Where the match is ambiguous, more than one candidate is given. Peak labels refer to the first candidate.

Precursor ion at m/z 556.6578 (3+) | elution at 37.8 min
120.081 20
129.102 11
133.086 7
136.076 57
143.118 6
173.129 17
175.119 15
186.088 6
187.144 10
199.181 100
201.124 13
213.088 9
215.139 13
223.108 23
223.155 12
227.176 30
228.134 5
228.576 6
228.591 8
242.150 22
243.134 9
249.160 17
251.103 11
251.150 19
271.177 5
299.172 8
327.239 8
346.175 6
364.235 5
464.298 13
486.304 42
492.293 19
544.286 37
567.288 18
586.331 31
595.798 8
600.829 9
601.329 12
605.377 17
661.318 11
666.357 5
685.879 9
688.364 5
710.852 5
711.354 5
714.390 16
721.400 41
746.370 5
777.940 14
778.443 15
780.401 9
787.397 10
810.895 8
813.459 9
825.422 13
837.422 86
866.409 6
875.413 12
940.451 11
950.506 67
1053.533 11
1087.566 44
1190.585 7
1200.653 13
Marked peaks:
imm(F): 120.081
y1: 175.119
a2: 199.181
int. LH-CO: 223.155
b2: 227.176
int. LAG: 242.150
int. LH: 251.150
y3-NH3: 346.175
int. ILH: 364.235
y10++: 544.286
y5: 567.288
y11++: 600.829
y11++ isotope: 601.329
y6: 666.357
y13++: 685.879
y14++: 721.400
y15++: 777.940
y15++ isotope: 778.443
y7: 780.401
y8: 837.422
y9: 950.506
y10: 1087.566
y11: 1200.653
Shortlist:
- ILAGILHLGNVGFTSR (prob. 0.99)
Elemental formula: C76H126N22O20 | Error: -0.2 ppm | Intensity explained: 54% | Residues whose order the peaks leave open: G4-I5, G12-S15

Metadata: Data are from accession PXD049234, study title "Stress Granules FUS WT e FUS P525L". Taxon: Homo sapiens. The study characterises the protein content of stress granules in a neural human cell model carrying wild-type FUS or the ALS-linked FUS P525L mutant. Stress granules induced by arsenite were immunoprecipitated through GFP-tagged G3BP1, with beads-only controls, in triplicate. The sample: material: stress granule immunoprecipitate; genotype: FUS wild type; treatment: anti-GFP pull-down (GFP-G3BP1); stress: sodium arsenite 0.5 mM. Enzyme: trypsin. Fragment spectra were generated by HCD and measured on Orbitrap Exploris 480.